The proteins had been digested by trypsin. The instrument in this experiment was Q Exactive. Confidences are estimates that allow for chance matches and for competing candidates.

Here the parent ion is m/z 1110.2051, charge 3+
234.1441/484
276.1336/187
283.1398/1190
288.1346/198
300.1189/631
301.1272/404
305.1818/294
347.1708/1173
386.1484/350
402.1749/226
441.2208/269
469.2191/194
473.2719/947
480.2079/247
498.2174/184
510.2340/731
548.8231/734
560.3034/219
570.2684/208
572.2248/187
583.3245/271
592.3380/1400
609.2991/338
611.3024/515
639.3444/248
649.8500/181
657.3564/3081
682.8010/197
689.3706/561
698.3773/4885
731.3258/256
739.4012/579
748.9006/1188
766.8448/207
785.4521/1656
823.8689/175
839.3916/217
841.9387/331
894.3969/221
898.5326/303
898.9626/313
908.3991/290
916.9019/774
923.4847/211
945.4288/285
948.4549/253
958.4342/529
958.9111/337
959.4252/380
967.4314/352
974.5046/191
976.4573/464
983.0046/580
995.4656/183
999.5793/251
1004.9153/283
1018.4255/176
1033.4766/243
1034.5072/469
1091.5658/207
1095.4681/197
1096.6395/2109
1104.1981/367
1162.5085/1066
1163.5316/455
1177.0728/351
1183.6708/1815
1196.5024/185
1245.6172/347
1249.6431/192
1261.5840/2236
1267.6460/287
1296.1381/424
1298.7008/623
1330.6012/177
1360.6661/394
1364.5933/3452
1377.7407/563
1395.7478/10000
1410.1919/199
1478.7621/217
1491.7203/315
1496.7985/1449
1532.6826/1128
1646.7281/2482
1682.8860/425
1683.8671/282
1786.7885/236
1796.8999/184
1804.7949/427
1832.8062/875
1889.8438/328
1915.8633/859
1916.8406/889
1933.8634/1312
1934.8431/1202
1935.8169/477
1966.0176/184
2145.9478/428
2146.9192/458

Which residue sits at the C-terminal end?
K, lysine.

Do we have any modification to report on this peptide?
Modifications to report: none.

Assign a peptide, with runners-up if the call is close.
1) AFQYVETHGEVCPANWTPDSPTIKPSPAASK | 99%

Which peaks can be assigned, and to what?
234.1441 → y2
276.1336 → internal-FQ
283.1398 → internal-PAN
288.1346 → internal-WT
300.1189 → internal-PDS
301.1272 → internal-NW
305.1818 → y3
347.1708 → b3
386.1484 → internal-CPAN
402.1749 → internal-NWT
469.2191 → internal-PANW
473.2719 → y5
498.2174 → internal-PDSPT
510.2340 → b4
548.8231 → y11(2+)
560.3034 → y6
570.2684 → internal-PANWT
583.3245 → y12-H2O(2+)
592.3380 → y12(2+)
609.2991 → b5
611.3024 → internal-PDSPTI
639.3444 → y7-H2O
649.8500 → y13(2+)
657.3564 → y7
682.8010 → b12(2+)
689.3706 → y14-H2O(2+)
698.3773 → y14(2+)
731.3258 → b13(2+)
748.9006 → y15(2+)
766.8448 → b14(2+)
785.4521 → y8
823.8689 → b15(2+)
839.3916 → b7
841.9387 → y16(2+)
898.5326 → y9
898.9626 → y17(2+)
908.3991 → b16-NH3(2+)
916.9019 → b16(2+)
948.4549 → a8
958.4342 → b8-H2O
958.9111 → b17-NH3(2+)
959.4252 → b8-NH3
967.4314 → b17(2+)
974.5046 → y19-NH3(2+)
976.4573 → b8
983.0046 → y19(2+)
999.5793 → y10
1033.4766 → b9
1034.5072 → y20(2+)
1096.6395 → y11
1104.1981 → precursor-H2O(3+)
1162.5085 → b10
1177.0728 → y23(2+)
1183.6708 → y12
1245.6172 → y24(2+)
1261.5840 → b11
1296.1381 → y25(2+)
1298.7008 → y13
1360.6661 → y26(2+)
1364.5933 → b12
1377.7407 → y14-H2O
1395.7478 → y14
1410.1919 → y27(2+)
1491.7203 → y28(2+)
1496.7985 → y15
1532.6826 → b14
1646.7281 → b15
1682.8860 → y16
1796.8999 → y17
1832.8062 → b16
1915.8633 → b17-H2O
1916.8406 → b17-NH3
1933.8634 → b17
2145.9478 → b19

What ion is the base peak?
At m/z 1395.7478 the ion is y14, which denotes the last 14 residues (PDSPTIKPSPAASK), charge 1+.

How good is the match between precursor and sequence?
Taking 1110.2030 as the calculated m/z, the error equals +1.9 ppm.

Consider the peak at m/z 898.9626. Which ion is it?
The identity of the m/z 898.9626 peak is y17(2+): the last 17 residues (NWTPDSPTIKPSPAASK), charge 2+.

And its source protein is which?
Thioredoxin-dependent peroxide reductase, mitochondrial (PRDX3, P30048, Homo sapiens), residues 218 to 248.